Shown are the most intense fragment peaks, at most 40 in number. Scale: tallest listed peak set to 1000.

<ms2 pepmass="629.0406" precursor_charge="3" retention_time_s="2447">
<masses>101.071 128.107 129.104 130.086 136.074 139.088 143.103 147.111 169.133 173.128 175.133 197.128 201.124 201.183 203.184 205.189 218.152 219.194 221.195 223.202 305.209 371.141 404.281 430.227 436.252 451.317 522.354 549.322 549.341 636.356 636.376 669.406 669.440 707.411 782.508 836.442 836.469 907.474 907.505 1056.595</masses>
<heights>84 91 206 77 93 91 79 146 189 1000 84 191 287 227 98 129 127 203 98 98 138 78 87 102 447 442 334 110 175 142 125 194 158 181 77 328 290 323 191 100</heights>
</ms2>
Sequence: (itraq8)-MISAEAPVLFAK(itraq8)
Match probability: 99%
Modified residues: an iTRAQ 8-plex tag on the N-terminus and an iTRAQ 8-plex tag on K12; Molecular formula: C73[13C]14H145N19[15N]2O22S; Monoisotopic mass: 1884.1004 Da; Mass error: -0.2 ppm; Bonds covered: 9 of 11
What each peak is: b1 (436.25), y1 (451.32), y2 (522.35), b2 (549.34), b3 (636.38), b4 (707.41), y4 (782.51), b5 (836.44), b6 (907.47)

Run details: The biological source of the sample is Felis catus. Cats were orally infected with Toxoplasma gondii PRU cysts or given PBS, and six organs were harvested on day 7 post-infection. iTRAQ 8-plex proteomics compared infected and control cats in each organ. Experimental condition: time: 7 days post-infection. For digestion, trypsin was used. Instrument = TripleTOF 5600.